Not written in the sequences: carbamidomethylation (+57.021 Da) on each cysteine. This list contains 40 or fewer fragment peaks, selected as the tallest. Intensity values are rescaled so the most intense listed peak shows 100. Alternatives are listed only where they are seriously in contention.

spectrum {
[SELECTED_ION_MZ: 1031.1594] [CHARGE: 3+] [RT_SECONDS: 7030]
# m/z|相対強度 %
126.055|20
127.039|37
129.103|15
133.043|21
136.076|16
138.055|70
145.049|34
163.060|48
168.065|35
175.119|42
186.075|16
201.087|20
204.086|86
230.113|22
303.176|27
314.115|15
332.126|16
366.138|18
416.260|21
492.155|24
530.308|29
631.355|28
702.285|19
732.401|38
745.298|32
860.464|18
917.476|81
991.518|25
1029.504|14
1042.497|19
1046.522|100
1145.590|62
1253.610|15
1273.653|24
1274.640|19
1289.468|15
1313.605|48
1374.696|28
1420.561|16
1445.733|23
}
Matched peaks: 175.119 is y1 | 303.176 is y2 | 416.260 is y3 | 530.308 is y4 | 631.355 is y5 | 732.401 is y6 | 860.464 is y7 | 917.476 is y8 | 1046.522 is y9 | 1145.590 is y10 | 1273.653 is y11 | 1374.696 is y12 | 1445.733 is y13 | 201.087 is b2 | 332.126 is b3 | 492.155 is b4 | 745.298 is b7 | 1420.561 is b14 | 1029.504 is y9-NH3 | 314.115 is b3-H2O | 1289.468 is b13-H2O | 230.113 is TQ internal | 133.043 is imm. C(cam)
Suggested sequence: EAMCPGVSGEDSSLLLATQVEGQTTNLQR, 0.99
PTMs: only the fixed ones | Calculated monoisotopic mass: 3090.4598 Da | Mass error: -1.1 ppm | Share of listed intensity explained: 57% | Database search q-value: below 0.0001 | Protein: Junction plakoglobin (Jup, Q02257) | Position in protein: 87-115 | Organism: Mus musculus | Measured neutral mass: 3090.456 Da | Order not fixed by the main ion series: E1-A2, P5-V7, S8-L14

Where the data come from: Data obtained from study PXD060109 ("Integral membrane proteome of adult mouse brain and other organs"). Sample organism: Mus musculus. The sample: genotype: wild type; material: lung; extract: integral membrane fraction (carbonate-extracted); time: adult. The digestion used trypsin.